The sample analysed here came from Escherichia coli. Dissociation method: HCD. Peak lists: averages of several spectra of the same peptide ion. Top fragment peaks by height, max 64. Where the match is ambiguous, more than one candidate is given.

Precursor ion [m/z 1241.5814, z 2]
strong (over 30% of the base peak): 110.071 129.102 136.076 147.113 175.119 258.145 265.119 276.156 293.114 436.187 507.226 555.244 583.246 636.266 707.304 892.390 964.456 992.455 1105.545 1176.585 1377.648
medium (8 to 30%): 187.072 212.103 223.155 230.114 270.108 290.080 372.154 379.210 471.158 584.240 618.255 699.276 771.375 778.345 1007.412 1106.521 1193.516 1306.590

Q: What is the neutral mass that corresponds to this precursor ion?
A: By the relation M = (m/z − 1.00728) × 2, M is 2481.148 Da.

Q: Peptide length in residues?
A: 23 residues.

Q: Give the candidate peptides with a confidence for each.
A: YELGTAYGHIALSVDNAAEAC(cam)EK
Estimated probability: 99%

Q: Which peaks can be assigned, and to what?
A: 293.114 b2, 436.187 y3, 507.226 y4, 136.076 imm Y, 992.455 b9, 265.119 a2, 707.304 y6, 258.145 y2-H2O, 964.456 a9, 110.071 imm H, 636.266 y5, 129.102 y1-H2O, 276.156 y2, 147.113 y1, 1105.545 b10, 1377.648 y13, 892.390 y8, 1176.585 b11, 290.080 C(cam)E internal, 618.255 y5-H2O, 212.103 GTA-H2O internal, 1193.516 y11, 1007.412 y9, 778.345 y7, 379.210 GHIA internal, 230.114 GTA internal, 1306.590 y12, 372.154 DNAA internal

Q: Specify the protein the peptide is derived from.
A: Lactoylglutathione lyase (gloA, P0AC81), residues 66 to 88.

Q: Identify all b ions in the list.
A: b2, b9, b10 and b11.